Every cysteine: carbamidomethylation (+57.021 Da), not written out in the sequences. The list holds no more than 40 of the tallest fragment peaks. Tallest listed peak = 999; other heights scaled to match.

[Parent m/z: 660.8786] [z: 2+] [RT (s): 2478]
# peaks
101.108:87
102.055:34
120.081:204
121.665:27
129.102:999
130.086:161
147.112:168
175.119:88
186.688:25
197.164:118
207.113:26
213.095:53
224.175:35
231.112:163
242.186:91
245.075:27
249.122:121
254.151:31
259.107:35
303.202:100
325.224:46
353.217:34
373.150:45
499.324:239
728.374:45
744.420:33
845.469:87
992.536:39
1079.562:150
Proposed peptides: {"KLSFTGSTPVGVK": "confident"}
Calculated mass: 1319.7449 Da; Intensity explained: 83%; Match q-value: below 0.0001; Precursor neutral mass: 1319.743 Da
Fragment matches: 147.112 y_1; 303.202 y_3; 499.324 y_5; 744.420 y_8; 845.469 y_9; 992.536 y_10; 1079.562 y_11; 242.186 b_2; 129.102 y_1-H2O; 130.086 y_1-NH3; 224.175 b_2-H2O; 101.108 a_1; 231.112 int FT-H2O; 249.122 int FT; 254.151 int PVG; 353.217 int PVGV; 120.081 F immonium

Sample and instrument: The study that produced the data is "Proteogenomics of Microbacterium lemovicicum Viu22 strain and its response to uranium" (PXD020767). The analysed material came from Microbacterium sp. LEw-1055. Sample conditions: strain: Viu22. Enzyme: trypsin. The measurements were made on Q Exactive HF.